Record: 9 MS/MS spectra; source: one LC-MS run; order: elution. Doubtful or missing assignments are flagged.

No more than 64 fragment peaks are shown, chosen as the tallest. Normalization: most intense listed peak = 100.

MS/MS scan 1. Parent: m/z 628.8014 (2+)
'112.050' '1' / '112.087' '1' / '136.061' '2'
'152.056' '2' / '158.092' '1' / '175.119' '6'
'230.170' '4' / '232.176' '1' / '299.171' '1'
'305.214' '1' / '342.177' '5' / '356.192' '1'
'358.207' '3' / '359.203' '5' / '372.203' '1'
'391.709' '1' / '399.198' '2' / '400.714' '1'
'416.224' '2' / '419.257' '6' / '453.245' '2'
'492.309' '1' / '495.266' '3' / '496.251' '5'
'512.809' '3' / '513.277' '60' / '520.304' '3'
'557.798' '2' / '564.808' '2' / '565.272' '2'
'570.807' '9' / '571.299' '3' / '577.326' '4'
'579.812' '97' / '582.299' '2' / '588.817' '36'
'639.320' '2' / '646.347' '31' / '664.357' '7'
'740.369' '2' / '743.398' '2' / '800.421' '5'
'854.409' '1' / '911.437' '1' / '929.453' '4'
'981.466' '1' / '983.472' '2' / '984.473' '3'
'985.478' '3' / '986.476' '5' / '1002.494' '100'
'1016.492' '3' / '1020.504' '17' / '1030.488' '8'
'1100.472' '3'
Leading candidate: (tmtpro)-NTGS(ph)PGPSR (confidence 99%)
Theoretical neutral mass: 1255.5883 Da | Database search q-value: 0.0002 | Source protein: Receptor-interacting serine/threonine-protein kinase 2 (Ripk2, P58801) | Location: 353-361
Fragment ions: 175.119 y1; 359.203 y3; 416.224 y4; 513.277 y5; 419.257 b1; 520.304 b2; 577.326 b3; 158.092 y1-NH3; 342.177 y3-NH3; 399.198 y4-NH3; 495.266 y5-H2O; 496.251 y5-NH3; 582.299 y6-H3PO4; 639.320 y7-H3PO4; 740.369 y8-H3PO4; 646.347 b4-H3PO4; 743.398 b5-H3PO4; 800.421 b6-H3PO4; 492.309 a2; 579.812 precursor-H3PO4^2; 112.087 immonium R-NH3; 305.214 cleaved tag

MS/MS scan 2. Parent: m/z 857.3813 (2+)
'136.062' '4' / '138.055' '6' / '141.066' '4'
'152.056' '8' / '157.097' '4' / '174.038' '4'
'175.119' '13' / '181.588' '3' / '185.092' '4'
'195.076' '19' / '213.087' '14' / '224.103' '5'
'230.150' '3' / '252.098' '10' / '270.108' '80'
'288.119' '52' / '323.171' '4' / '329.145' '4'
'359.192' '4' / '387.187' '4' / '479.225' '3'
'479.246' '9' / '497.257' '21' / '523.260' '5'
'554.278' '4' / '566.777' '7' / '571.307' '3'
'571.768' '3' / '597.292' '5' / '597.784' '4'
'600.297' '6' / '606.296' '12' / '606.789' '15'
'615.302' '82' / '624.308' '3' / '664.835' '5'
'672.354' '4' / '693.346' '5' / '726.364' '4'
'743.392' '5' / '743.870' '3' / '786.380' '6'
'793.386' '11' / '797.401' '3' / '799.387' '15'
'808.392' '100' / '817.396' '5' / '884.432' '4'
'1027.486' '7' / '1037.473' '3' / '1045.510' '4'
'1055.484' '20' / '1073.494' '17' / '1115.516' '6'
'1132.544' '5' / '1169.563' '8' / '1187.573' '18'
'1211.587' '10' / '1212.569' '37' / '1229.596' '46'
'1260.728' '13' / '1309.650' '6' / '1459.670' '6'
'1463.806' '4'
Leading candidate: (ac)-STGVPSGSSAATGS(ph)NRR (confidence 85%) or (ac)-STGVPSGSSAAT(ph)GSNRR (confidence 10%)
The fragments leave the site open.
Theoretical neutral mass: 1712.7479 Da | Source protein: Vesicle-associated membrane protein 3 (Vamp3, P63024) | Location: 2-18
Fragment ions (first sequence): 175.119 y1; 288.119 b3; 387.187 b4; 571.307 y5-H3PO4; 672.354 y6-H3PO4; 743.392 y7-H3PO4; 1045.510 y11-H3PO4; 523.260 y11-H3PO4^2; 1132.544 y12-H3PO4; 566.777 y12-H3PO4^2; 1229.596 y13-H3PO4; 615.302 y13-H3PO4^2; 664.835 y14-H3PO4^2; 693.346 y15-H3PO4^2; 743.870 y16-H3PO4^2; 213.087 b2-H2O; 270.108 b3-H2O; 1027.486 b12-H2O; 359.192 a4; 808.392 precursor-H3PO4^2; 157.097 internal GV; 185.092 internal PS; 329.145 internal PSGS

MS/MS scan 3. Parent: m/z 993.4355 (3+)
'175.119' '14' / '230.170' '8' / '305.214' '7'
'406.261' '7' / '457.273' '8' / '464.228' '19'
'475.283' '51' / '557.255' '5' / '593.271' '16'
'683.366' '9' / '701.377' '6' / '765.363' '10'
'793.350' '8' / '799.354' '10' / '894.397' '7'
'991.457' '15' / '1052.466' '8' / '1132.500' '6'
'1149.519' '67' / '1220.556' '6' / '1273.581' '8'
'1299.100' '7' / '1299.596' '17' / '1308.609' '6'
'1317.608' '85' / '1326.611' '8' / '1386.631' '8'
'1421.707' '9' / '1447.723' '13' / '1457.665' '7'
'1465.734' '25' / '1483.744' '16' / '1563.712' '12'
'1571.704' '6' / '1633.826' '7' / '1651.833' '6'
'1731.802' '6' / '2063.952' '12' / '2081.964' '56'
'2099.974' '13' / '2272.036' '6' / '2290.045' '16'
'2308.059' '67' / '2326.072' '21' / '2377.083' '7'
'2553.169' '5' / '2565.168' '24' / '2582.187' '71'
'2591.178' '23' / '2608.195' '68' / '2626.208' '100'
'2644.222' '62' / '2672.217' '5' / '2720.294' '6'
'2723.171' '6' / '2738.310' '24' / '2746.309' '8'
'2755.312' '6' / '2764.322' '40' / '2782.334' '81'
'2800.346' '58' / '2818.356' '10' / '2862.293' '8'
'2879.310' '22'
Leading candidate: (tmtpro)-TS(ph)PEPQRENAS(ph)PAPGTTAEEAMSR (confidence 98%)
Theoretical neutral mass: 2977.2851 Da | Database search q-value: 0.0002 | Source protein: Large proline-rich protein BAG6 (Bag6, Q9Z1R2) | Location: 985-1008
Fragment ions: 175.119 y1; 464.228 y4; 593.271 y5; 793.350 y7; 894.397 y8; 1052.466 y10; 1149.519 y11; 1220.556 y12; 1317.608 y13; 406.261 b1; 799.354 b4; 1132.500 y11-NH3; 1299.596 y13-H2O; 1386.631 y14-H3PO4; 1457.665 y15-H3PO4; 1571.704 y16-H3PO4; 2081.964 y20-H3PO4; 2308.059 y22-H3PO4; 475.283 b2-H3PO4; 701.377 b4-H3PO4; 1563.712 b11-H3PO4; 1731.802 b13-H3PO4; 557.255 internal PGTTAE; 305.214 cleaved tag

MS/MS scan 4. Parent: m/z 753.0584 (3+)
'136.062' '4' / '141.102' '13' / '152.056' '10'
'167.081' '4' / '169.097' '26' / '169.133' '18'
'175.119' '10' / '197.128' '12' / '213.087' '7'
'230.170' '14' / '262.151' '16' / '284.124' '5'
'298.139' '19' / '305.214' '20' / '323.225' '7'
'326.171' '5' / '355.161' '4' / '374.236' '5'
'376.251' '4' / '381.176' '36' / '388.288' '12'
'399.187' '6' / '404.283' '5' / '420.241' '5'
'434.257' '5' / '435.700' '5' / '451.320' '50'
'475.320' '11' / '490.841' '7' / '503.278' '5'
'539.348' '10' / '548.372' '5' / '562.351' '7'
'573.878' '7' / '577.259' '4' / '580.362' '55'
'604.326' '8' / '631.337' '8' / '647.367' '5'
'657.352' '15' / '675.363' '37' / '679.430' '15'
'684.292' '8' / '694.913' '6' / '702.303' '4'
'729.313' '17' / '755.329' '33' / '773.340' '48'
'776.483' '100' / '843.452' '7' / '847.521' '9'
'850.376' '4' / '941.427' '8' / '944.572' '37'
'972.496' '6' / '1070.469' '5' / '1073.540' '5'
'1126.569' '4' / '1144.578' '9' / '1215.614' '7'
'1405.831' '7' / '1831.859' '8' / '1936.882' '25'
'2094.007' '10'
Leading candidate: (tmtpro)-S(ph)ETAPAETAAPAPVEK(tmtpro) (confidence 98%)
Theoretical neutral mass: 2256.1536 Da | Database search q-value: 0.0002
Fragment ions: 451.320 y1; 580.362 y2; 679.430 y3; 776.483 y4; 847.521 y5; 944.572 y6; 702.303 b3; 773.340 b4; 941.427 b6; 1070.469 b7; 562.351 y2-H2O; 503.278 b2-H3PO4; 604.326 b3-H3PO4; 684.292 b3-H2O; 675.363 b4-H3PO4; 755.329 b4-H2O; 843.452 b6-H3PO4; 972.496 b7-H3PO4; 1073.540 b8-H3PO4; 1144.578 b9-H3PO4; 1215.614 b10-H3PO4; 141.102 internal AP-CO; 169.097 internal AP; 169.133 internal PV-CO; 197.128 internal PV; 298.139 internal PAE; 326.171 internal PVE; 399.187 internal ETAP; 305.214 cleaved tag

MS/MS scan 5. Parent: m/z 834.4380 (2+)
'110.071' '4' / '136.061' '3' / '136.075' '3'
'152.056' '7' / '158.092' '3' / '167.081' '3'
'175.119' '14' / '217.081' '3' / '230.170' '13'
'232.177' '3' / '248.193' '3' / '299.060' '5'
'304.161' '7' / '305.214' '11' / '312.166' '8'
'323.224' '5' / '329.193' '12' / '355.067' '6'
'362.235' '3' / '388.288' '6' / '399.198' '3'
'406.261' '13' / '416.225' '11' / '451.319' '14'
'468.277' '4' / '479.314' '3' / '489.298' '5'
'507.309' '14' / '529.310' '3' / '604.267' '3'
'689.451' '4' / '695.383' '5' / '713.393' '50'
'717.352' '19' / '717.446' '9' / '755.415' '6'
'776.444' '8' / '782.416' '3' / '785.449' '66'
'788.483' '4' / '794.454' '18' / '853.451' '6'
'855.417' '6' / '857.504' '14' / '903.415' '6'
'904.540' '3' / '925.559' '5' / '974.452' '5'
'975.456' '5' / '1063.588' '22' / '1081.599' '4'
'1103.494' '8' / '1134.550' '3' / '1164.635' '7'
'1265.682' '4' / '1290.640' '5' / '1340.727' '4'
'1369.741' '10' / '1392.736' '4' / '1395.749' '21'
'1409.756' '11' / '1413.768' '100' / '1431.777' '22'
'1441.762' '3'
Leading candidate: (tmtpro)-TTPLAS(ph)PSLSPGR (confidence 99%)
Theoretical neutral mass: 1666.8616 Da | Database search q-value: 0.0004 | Source protein: Protein ELYS (Ahctf1, Q8CJF7) | Location: 1209-1221
Fragment ions: 175.119 y1; 329.193 y3; 416.225 y4; 529.310 y5; 713.393 y7; 406.261 b1; 507.309 b2; 717.446 b4; 788.483 b5; 158.092 y1-NH3; 312.166 y3-NH3; 399.198 y4-NH3; 695.383 y7-H2O; 782.416 y8-H3PO4; 853.451 y9-H3PO4; 1063.588 y11-H3PO4; 1164.635 y12-H3PO4; 489.298 b2-H2O; 857.504 b6-H3PO4; 479.314 a2; 689.451 a4; 785.449 precursor-H3PO4^2; 305.214 cleaved tag

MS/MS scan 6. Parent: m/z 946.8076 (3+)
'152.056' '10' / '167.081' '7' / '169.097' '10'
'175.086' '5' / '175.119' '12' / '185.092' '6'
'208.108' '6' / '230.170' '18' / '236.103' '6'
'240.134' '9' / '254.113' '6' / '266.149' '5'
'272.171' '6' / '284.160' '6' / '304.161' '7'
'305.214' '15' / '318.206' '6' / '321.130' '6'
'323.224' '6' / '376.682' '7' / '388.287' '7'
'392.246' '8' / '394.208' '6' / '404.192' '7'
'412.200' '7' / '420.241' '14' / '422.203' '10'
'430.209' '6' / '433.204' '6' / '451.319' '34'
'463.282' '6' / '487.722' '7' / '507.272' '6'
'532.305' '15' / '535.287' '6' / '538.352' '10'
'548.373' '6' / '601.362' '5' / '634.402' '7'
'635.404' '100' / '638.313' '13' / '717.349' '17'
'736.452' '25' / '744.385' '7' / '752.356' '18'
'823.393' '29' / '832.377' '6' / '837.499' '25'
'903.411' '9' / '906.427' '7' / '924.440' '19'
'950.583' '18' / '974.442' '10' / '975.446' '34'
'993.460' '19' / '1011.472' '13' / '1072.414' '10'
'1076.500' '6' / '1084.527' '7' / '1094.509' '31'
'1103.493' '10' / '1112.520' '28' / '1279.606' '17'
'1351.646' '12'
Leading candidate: (tmtpro)-DSMNATSTPAASS(ph)PSVLTTPSK(tmtpro) (confidence 75%) or (tmtpro)-DSMNATSTPAASSPS(ph)VLTTPSK(tmtpro) (confidence 15%) or (tmtpro)-DSMNATSTPAAS(ph)SPSVLTTPSK(tmtpro) (confidence 10%)
The fragments leave the site open.
Source protein: Protein HIRA (Hira, Q61666) | Location: 536-557
Fragment ions (first sequence): 451.319 y1; 538.352 y2; 635.404 y3; 318.206 y3^2; 736.452 y4; 837.499 y5; 950.583 y6; 744.385 y11^2; 420.241 b1; 507.272 b2; 638.313 b3; 752.356 b4; 823.393 b5; 924.440 b6; 1011.472 b7; 1112.520 b8; 1351.646 b11; 906.427 b6-H2O; 993.460 b7-H2O; 1094.509 b8-H2O; 392.246 a1; 1084.527 a8; 167.081 internal PS-H2O; 169.097 internal PA; 185.092 internal PS; 240.134 internal PAA; 266.149 internal PSV-H2O; 284.160 internal PSV; 305.214 cleaved tag

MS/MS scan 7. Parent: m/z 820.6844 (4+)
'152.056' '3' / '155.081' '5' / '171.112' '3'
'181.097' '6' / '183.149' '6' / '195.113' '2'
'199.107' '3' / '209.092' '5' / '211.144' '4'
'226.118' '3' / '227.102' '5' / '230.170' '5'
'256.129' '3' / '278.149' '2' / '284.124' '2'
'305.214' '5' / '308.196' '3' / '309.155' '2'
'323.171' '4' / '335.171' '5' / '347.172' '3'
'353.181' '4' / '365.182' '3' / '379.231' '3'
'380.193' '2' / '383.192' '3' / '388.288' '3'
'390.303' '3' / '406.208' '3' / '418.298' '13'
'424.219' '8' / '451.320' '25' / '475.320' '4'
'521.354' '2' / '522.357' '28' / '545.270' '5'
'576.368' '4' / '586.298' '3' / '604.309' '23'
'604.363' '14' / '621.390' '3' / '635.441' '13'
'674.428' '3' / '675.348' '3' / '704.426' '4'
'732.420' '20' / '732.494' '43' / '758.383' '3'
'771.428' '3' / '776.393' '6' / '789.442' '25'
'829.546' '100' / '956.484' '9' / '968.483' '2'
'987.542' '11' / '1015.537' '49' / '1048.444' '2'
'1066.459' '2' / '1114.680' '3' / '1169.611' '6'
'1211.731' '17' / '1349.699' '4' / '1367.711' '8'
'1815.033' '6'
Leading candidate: (tmtpro)-LGEQGPEPGPTPPQT(ph)PTPPSTPPLAK(tmtpro) (confidence 55%) or (tmtpro)-LGEQGPEPGPTPPQTPT(ph)PPSTPPLAK(tmtpro) (confidence 40%)
The fragments leave the site open.
Source protein: Rho GTPase-activating protein 17 (Arhgap17, Q3UIA2) | Location: 720-745
Fragment ions (first sequence): 451.320 y1; 522.357 y2; 635.441 y3; 732.494 y4; 829.546 y5; 1114.680 y8; 1211.731 y9; 418.298 b1; 475.320 b2; 604.363 b3; 732.420 b4; 789.442 b5; 1015.537 b7; 1169.611 b9; 1367.711 b11; 1815.033 y15-H3PO4; 771.428 b5-H2O; 1349.699 b11-H2O; 390.303 a1; 576.368 a3; 704.426 a4; 987.542 a7; 155.081 internal GP; 171.112 internal PT-CO; 181.097 internal PT-H2O; 183.149 internal PL-CO; 195.113 internal PP; 199.107 internal PT; 209.092 internal PE-H2O; 211.144 internal PL; 226.118 internal PQ; 227.102 internal PE; 256.129 internal GPT; 284.124 internal GPE; 308.196 internal PPL; 323.171 internal PPQ; 353.181 internal PGPT; 379.231 internal PPLA; 383.192 internal TPPS; 424.219 internal TPPQ; 305.214 cleaved tag

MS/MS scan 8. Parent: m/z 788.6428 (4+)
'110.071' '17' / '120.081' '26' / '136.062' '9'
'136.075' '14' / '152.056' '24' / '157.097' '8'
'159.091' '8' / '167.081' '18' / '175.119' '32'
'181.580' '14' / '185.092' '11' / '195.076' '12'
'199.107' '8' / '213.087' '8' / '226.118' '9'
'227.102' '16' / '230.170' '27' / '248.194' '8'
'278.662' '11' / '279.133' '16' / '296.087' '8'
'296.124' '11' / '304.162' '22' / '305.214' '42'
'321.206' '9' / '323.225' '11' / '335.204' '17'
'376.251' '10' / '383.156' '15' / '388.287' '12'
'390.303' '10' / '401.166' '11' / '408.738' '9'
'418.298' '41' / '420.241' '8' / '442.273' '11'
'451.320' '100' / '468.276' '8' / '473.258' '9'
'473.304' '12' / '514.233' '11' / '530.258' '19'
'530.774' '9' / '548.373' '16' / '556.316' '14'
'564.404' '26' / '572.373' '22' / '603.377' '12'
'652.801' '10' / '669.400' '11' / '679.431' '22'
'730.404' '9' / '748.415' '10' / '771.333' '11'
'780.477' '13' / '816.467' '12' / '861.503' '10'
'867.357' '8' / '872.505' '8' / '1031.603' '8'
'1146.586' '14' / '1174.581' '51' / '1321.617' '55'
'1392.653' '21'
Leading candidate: (tmtpro)-HNLFEDNM(ox)ALPSESVS(ph)SLTDLK(tmtpro) (confidence 35%) or (tmtpro)-HNLFEDNM(ox)ALPS(ph)ESVSSLTDLK(tmtpro) (confidence 30%) or (tmtpro)-HNLFEDNM(ox)ALPSES(ph)VSSLTDLK(tmtpro) (confidence 30%)
The fragments leave the site open.
Source protein: Protein Niban 1 (Niban1, Q3UW53) | Location: 565-586
Fragment ions (first sequence): 451.320 y1; 564.404 y2; 679.431 y3; 780.477 y4; 442.273 b1; 556.316 b2; 278.662 b2^2; 669.400 b3; 335.204 b3^2; 816.467 b4; 408.738 b4^2; 473.258 b5^2; 530.774 b6^2; 1174.581 b7; 1321.617 b8; 1392.653 b9; 652.801 b8-NH3^2; 1146.586 a7; 157.097 internal PS-CO; 167.081 internal PS-H2O; 185.092 internal PS; 401.166 internal PSES; 110.071 immonium H; 120.081 immonium F; 305.214 cleaved tag

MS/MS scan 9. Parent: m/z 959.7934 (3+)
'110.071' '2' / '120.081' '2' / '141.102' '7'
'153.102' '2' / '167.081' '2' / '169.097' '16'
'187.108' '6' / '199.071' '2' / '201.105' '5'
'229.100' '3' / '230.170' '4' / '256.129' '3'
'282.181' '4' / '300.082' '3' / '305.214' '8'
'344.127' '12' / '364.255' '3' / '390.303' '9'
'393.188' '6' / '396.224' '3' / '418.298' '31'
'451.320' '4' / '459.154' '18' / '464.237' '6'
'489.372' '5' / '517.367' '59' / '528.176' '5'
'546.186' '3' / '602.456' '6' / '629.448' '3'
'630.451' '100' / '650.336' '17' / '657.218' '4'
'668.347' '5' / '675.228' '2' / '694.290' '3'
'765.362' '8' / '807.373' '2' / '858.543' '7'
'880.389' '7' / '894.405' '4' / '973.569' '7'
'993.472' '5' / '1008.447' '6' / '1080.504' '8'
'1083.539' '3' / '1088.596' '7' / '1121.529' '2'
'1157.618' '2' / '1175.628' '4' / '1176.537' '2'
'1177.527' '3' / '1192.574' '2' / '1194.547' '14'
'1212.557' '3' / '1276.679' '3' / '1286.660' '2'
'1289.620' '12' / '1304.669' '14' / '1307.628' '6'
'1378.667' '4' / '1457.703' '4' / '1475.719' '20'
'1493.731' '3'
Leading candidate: (tmtpro)-LVLPMDDSEPALNSLDDTRHS(ph)PA (confidence 95%)
Theoretical neutral mass: 2876.3588 Da | Source protein: Sodium/hydrogen exchanger 6 (Slc9a6, A1L3P4) | Location: 680-702
Fragment ions: 187.108 y2; 418.298 b1; 517.367 b2; 630.451 b3; 858.543 b5; 973.569 b6; 1088.596 b7; 1175.628 b8; 1304.669 b9; 169.097 y2-H2O; 256.129 y3-H3PO4; 393.188 y4-H3PO4; 650.336 y6-H3PO4; 765.362 y7-H3PO4; 880.389 y8-H3PO4; 993.472 y9-H3PO4; 1080.504 y10-H3PO4; 1194.547 y11-H3PO4; 1307.628 y12-H3PO4; 1378.667 y13-H3PO4; 1475.719 y14-H3PO4; 1157.618 b8-H2O; 1286.660 b9-H2O; 390.303 a1; 489.372 a2; 602.456 a3; 1276.679 a9; 201.105 internal PM-CO; 229.100 internal PM; 282.181 internal PAL; 344.127 internal PMD; 396.224 internal PALN; 459.154 internal PMDD; 546.186 internal PMDDS; 675.228 internal PMDDSE; 110.071 immonium H; 305.214 cleaved tag

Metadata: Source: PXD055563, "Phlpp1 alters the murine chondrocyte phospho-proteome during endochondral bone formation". The sample was obtained from Mus musculus. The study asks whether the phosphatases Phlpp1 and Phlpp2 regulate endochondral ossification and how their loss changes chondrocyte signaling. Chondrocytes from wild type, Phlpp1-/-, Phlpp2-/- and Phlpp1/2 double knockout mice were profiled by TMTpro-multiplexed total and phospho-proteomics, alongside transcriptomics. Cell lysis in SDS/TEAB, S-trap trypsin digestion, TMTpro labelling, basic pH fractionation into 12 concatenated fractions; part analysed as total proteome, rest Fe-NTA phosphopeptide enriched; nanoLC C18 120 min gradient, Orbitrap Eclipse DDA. Sample conditions: material: chondrocytes; extract: phosphopeptide enriched (Fe-NTA); fraction: 09. The proteins were cleaved with trypsin.